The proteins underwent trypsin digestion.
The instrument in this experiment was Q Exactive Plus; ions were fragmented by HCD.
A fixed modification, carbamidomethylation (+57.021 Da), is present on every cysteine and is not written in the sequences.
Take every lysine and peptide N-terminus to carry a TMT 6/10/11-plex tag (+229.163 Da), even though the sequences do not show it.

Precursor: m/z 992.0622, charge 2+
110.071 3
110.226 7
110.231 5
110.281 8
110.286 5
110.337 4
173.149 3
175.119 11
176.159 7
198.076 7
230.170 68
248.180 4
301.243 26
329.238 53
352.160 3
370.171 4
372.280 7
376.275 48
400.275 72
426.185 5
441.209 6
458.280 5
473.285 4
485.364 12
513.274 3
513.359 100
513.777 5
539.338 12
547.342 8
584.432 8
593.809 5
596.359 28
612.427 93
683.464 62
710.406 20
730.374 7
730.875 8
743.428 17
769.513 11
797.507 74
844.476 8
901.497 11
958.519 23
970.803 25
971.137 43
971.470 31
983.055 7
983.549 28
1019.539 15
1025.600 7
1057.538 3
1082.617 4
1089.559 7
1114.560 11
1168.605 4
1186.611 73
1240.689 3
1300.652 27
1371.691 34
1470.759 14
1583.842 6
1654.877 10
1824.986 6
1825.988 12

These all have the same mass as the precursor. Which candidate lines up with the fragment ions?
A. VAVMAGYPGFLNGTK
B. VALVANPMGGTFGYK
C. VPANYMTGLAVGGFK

VALVANPMGGTFGYK, option B.

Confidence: 99%
Peak annotations: 230.170 intact tag, 301.243 a1, 329.238 b1, 372.280 a2, 376.275 y1, 400.275 b2, 485.364 a3, 513.359 b3, 539.338 y2, 584.432 a4, 593.809 y9++, 596.359 y3, 612.427 b4, 683.464 b5, 743.428 y4, 769.513 a6, 797.507 b6, 844.476 y5, 901.497 y6, 958.519 y7, 983.055 precursor-H2O++, 983.549 precursor-NH3++, 1025.600 b8, 1082.617 b9, 1089.559 y8, 1168.605 y9-H2O, 1186.611 y9, 1240.689 b11, 1300.652 y10, 1371.691 y11, 1470.759 y12, 1583.842 y13, 1654.877 y14